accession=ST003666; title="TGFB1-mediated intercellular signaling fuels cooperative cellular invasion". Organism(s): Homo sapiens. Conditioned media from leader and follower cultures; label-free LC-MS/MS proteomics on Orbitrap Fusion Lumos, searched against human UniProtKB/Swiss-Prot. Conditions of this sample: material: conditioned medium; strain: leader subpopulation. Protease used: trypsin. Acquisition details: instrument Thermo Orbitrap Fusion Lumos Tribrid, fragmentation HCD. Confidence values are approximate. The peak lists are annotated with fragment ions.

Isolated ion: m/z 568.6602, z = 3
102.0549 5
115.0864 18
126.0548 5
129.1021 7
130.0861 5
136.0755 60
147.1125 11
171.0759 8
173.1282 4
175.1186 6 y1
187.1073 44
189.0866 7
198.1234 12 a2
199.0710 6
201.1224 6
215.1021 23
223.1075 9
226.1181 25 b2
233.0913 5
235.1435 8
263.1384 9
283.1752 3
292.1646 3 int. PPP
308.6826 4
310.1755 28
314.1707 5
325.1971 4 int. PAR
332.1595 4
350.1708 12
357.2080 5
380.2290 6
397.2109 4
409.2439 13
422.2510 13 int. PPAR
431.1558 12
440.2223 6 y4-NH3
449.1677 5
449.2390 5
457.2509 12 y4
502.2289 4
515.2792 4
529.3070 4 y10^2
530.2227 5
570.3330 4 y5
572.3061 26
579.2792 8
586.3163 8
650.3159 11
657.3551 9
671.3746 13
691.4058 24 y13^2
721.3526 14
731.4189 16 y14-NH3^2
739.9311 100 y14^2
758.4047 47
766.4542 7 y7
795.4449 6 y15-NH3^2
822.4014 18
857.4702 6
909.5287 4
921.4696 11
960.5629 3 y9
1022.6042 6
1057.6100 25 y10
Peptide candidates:
  PQPPARPPPPVLPANR (prob. 99%)
PTMs: none | Precursor error: -2.5 ppm | Explained intensity: 33% | Backbone bonds with an ion: 8 of 15 | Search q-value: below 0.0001 | Species: Homo sapiens | Stretches of unproven order: P1-Q2, P4-R6, P10-V11, P13-N15